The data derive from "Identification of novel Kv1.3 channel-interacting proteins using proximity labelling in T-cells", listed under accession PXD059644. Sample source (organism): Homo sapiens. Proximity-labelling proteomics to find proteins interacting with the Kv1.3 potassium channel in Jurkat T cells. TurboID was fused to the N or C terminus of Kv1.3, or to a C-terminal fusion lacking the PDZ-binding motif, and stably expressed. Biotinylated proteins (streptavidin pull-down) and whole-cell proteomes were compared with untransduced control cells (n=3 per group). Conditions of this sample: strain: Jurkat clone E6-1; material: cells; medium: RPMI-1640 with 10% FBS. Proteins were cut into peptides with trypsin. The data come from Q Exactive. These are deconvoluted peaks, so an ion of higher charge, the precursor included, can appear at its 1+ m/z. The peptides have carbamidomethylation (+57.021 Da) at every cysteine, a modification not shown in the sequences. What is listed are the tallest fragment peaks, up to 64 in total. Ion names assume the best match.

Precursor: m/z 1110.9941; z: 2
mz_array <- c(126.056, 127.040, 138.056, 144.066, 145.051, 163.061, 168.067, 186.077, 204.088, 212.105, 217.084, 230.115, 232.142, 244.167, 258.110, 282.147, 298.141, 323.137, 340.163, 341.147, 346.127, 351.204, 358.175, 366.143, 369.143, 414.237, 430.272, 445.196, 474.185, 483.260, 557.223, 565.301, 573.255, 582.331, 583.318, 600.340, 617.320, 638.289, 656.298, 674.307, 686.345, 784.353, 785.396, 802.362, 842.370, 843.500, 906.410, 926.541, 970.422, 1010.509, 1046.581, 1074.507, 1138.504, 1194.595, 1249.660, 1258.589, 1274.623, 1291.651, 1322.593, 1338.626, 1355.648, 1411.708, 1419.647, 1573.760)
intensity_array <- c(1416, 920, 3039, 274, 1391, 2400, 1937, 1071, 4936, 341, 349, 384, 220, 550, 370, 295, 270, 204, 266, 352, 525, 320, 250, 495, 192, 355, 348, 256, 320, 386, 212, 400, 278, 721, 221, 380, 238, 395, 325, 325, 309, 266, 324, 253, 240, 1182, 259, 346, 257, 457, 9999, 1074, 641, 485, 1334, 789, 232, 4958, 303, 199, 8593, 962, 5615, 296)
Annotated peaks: 1355.648 (y(15)-CH4SO); 1419.647 (y(15)); 1074.507 (y(12)-CH4SO); 1258.589 (y(14)-CH4SO); 1138.504 (y(12)); 674.307 (b(6)); 656.298 (b(6)-H2O); 1322.593 (y(14)); 573.255 (b(5)); 298.141 (b(3)-H2O); 784.353 (b(7)-H2O); 970.422 (y(10)); 445.196 (b(4)); 802.362 (b(7)); 232.142 (y(2))
Ranked matches:
1. VSEEQTQPPSPAGAGM(ox)STAM(ox)GR: probable
Molecular formula: C88H145N27O36S2; Calculated mass: 2219.9787 Da; Mass error: -2.3 ppm; Share of listed intensity explained: 29%; Backbone bonds with an ion: 8 of 21; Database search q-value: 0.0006; Protein match: Gamma-interferon-inducible protein 16 (IFI16, Q16666); Position in protein: 144-165; Neutral mass: 2219.974 Da